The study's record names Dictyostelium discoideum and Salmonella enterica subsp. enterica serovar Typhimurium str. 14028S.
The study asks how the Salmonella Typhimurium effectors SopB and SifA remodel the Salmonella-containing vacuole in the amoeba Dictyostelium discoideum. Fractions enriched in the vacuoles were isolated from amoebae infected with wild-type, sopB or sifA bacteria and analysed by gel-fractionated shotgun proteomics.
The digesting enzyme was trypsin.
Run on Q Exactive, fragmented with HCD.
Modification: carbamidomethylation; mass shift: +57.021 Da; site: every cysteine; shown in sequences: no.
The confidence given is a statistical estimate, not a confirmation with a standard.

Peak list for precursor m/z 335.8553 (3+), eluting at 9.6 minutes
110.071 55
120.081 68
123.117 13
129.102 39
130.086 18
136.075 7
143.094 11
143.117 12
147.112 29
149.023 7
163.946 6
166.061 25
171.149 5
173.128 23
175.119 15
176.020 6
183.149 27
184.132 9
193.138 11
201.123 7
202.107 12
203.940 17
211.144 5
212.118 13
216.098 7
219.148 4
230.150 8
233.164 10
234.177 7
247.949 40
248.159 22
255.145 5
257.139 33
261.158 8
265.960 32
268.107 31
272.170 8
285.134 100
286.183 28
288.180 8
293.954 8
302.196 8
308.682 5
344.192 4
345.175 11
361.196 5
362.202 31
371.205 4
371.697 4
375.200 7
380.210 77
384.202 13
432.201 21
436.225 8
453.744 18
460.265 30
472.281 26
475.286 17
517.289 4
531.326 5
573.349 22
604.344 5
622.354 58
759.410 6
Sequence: VFHFINTK
Posterior probability: 99%
PTMs: none
Formula: C49H72N12O11
Precursor error: -0.3 ppm
Explained intensity: 57%
Backbone bonds with an ion: 7 of 7
Precursor neutral mass: 1004.544 Da
Residues the ladder does not order: none
Matched peaks: y1 147.112 | y2 248.159 | y3 362.202 | y4 475.286 | y5 622.354 | y6 759.410 | y6++ 380.210 | y7++ 453.744 | b3 384.202 | y1-H2O 129.102 | y1-NH3 130.086 | y2-H2O 230.150 | y3-H2O 344.192 | y3-NH3 345.175 | y5-H2O 604.344 | y6-H2O++ 371.205 | y6-NH3++ 371.697 | a2 219.148 | internal NT 216.098 | internal FI-CO 233.164 | internal FH-CO 257.139 | internal FI 261.158 | internal FH 285.134 | internal FIN 375.200 | internal FHF 432.201 | immonium H 110.071 | immonium F 120.081